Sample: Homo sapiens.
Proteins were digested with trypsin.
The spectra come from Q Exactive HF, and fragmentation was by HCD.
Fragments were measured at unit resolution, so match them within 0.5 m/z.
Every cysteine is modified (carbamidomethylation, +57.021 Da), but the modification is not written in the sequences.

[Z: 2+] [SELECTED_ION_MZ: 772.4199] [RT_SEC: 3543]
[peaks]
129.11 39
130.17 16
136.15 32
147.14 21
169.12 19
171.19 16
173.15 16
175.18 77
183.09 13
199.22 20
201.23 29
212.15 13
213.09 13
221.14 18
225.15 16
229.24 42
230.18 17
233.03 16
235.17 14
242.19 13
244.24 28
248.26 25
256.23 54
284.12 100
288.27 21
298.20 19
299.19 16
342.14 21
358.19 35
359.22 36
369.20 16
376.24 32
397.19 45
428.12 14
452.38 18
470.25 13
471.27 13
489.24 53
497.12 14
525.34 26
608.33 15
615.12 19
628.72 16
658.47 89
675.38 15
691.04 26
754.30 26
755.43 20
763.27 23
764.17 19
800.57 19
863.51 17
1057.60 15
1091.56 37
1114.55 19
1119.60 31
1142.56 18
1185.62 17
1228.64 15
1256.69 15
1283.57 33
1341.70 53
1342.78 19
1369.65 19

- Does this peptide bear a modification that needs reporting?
  The answer is no.

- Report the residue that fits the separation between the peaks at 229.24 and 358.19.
  The spacing of 128.95 matches glutamate (E), whose residue mass is 129.04.

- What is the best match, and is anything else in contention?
  EVEELKSELQAIR
Reliability: probable

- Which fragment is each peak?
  {"y1": 175.18, "a2": 201.23, "b2": 229.24, "y2": 288.27, "b3": 358.19, "y3": 359.22, "y4-NH3 or b4-NH3": 470.25, "y11++": 658.47, "p-H2O++": 763.27, "b9 or y9": 1057.60, "b10": 1185.62, "b11": 1256.69, "b12": 1369.65}

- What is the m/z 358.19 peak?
  m/z: 358.19 | Ion: b3 | Description: the first 3 residues (EVE), charge 1+

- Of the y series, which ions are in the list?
  y1, y2, y3 and y11.

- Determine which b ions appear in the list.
  b2, b3, b10, b11 and b12.